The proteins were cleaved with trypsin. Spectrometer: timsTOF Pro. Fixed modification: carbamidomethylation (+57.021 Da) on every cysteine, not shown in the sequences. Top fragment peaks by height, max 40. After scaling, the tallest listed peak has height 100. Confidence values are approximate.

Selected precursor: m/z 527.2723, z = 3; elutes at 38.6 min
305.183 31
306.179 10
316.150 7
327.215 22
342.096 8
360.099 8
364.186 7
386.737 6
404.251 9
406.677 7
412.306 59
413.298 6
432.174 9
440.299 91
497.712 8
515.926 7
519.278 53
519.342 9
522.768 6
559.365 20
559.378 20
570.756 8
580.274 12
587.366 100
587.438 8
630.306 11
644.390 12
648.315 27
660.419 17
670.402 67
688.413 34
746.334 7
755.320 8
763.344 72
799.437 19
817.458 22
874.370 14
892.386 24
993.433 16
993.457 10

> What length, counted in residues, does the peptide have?
14 residues long.

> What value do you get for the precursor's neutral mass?
The value is 1578.795 Da, the product of (m/z − 1.00728) and 3.

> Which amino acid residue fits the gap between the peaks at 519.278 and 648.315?
Gap of 129.037 observed, consistent with residue mass 129.043 for glutamate (E).

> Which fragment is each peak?
y3 +TGK 305.183; y4 +V 404.251; y5 +D 519.278; y6 +E 648.315; y7 +D 763.344; y8 +E 892.386; y9 +T 993.433; y10++ +F 570.756; b3 +RIG 327.215; b4 +I 440.299; b5 +F 587.366; b6 +T 688.413; b7 +E 817.458; y6-H2O 630.306; y6-NH3++ 316.150; y7-NH3 746.334; y8-H2O 874.370; b6-H2O 670.402; b7-H2O 799.437; b10-NH3++ 580.274; a4 412.306; a6 660.419

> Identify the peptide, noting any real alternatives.
  RIGIFTEDEDVTGK, very strong

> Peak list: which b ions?
b3, b4, b5, b6 and b7.

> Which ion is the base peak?
For m/z 587.366, the assignment is b5: the first 5 residues (RIGIF), charge 1+.

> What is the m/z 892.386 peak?
m/z 892.386 represents y8, namely the last 8 residues (EDEDVTGK), charge 1+.

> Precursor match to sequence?
A theoretical m/z of 527.2703 puts the error at +3.9 ppm.